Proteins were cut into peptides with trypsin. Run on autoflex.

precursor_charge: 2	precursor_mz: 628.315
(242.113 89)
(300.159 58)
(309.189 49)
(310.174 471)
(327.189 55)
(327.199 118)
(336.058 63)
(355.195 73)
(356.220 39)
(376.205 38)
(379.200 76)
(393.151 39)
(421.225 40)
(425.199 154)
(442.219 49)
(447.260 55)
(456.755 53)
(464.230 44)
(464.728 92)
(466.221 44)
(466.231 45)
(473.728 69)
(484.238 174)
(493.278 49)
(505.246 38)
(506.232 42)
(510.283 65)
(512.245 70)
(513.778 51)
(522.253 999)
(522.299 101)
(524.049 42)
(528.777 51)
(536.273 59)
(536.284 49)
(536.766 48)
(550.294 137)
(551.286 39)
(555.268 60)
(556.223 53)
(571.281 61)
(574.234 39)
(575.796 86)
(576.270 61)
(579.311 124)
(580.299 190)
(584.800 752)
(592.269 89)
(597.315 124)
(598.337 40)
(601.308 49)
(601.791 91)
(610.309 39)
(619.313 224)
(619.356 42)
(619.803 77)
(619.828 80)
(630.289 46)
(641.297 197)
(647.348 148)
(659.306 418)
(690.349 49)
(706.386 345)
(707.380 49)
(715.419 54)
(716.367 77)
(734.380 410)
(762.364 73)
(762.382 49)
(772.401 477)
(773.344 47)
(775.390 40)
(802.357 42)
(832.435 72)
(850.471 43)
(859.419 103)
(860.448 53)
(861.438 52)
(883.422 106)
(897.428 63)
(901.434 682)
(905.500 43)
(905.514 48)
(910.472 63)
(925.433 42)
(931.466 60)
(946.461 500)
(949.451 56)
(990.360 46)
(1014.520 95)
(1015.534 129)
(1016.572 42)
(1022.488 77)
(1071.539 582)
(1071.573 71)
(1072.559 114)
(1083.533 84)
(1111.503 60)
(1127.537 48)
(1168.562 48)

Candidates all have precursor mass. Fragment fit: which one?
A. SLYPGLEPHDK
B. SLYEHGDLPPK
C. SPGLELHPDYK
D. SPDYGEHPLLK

Answer C: SPGLELHPDYK. Matched ions (b and y): 2 for A, 3 for B, 18 for C and 4 for D.

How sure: confident, 99%
Peak labels:
b3 242.113
y2 310.174
a4 327.199
b4 355.195
y3 425.199
y7-H2O^2 442.219
b9-H2O^2 464.728
b5-H2O 466.231
b9^2 473.728
b5 484.238
y4 522.253
y9^2 536.273
b10^2 555.268
y10-H2O^2 575.796
b6-H2O 579.311
y10^2 584.800
b6 597.315
p-H2O^2 619.313
p-NH3^2 619.803
y5-H2O 641.297
internal PGLELH 647.348
y5 659.306
a7 706.386
b7-H2O 716.367
b7 734.380
y6 772.401
y7-H2O 883.422
y7 901.434
b9 946.461
y8 1014.520
y9 1071.539